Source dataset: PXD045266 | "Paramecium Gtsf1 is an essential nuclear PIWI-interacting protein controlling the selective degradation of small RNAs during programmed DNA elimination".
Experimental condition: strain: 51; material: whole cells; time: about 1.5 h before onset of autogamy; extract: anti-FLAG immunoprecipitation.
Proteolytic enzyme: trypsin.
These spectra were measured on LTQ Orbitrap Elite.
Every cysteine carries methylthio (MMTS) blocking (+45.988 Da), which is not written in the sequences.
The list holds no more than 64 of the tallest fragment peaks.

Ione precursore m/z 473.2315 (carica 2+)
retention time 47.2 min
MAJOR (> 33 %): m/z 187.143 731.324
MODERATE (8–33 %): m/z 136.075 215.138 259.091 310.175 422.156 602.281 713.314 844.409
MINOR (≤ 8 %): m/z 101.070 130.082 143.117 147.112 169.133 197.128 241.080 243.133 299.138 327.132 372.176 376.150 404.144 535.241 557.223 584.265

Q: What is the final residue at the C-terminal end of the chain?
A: Lysine, K.

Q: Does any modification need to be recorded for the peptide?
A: None.

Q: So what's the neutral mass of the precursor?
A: With 1.00728 as the proton mass, (m/z − 1.00728) × 2 = 944.448 Da.

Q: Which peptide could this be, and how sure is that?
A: {"TLEEYYK": "99%"}

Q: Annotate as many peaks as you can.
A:
ion	m/z
imm. Y	136.075
y1	147.112
a2	187.143
b2-H2O	197.128
b2	215.138
int. EE-H2O	241.080
int. LE	243.133
int. EE	259.091
int. YY-CO	299.138
y2	310.175
int. YY	327.132
int. LEE	372.176
int. EEY-H2O	404.144
int. EEY	422.156
int. LEEY	535.241
y4-H2O	584.265
y4	602.281
y5-H2O	713.314
y5	731.324
y6	844.409